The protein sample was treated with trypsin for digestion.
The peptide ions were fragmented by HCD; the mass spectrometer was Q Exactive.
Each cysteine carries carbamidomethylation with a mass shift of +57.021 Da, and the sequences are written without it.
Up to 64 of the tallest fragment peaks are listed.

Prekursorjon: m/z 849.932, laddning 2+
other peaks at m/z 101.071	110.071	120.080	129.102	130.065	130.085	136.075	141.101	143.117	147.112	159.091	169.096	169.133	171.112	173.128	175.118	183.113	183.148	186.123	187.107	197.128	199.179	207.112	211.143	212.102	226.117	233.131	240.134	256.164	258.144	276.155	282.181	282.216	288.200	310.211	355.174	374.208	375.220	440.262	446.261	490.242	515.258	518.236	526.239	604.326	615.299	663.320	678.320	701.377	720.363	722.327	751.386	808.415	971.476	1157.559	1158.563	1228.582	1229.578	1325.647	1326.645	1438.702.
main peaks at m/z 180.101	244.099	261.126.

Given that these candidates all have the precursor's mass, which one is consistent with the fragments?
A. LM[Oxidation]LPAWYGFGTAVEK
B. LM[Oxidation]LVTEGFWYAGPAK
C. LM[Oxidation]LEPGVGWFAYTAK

A. Matched b and y ions stand at 14 for A, 5 for B and 5 for C.

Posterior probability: 99%
Explained peaks: {"147.112": "y1 +K", "276.155": "y2 +E", "375.220": "y3 +V", "446.261": "y4 +A", "604.326": "y6 +GT", "751.386": "y7 +F", "808.415": "y8 +G", "971.476": "y9 +Y", "1157.559": "y10 +W", "1228.582": "y11 +A", "1325.647": "y12 +P", "663.320": "y12++", "1438.702": "y13 +L", "261.126": "b2 +LM[Oxidation]", "374.208": "b3 +L", "129.102": "y1-H2O", "130.085": "y1-NH3", "258.144": "y2-H2O", "197.128": "b2-CH4SO", "310.211": "b3-CH4SO", "233.131": "a2", "141.101": "internal-PA-CO", "143.117": "internal-AV-CO", "169.096": "internal-PA", "171.112": "internal-AV", "183.148": "internal-LP-CO", "211.143": "internal-LP", "282.181": "internal-LPA", "355.174": "internal-PAW", "518.236": "internal-PAWY", "722.327": "internal-PAWYGF", "120.080": "imm F", "136.075": "imm Y", "159.091": "imm W", "1158.563": "y10 isotope", "1229.578": "y11 isotope", "1326.645": "y12 isotope"}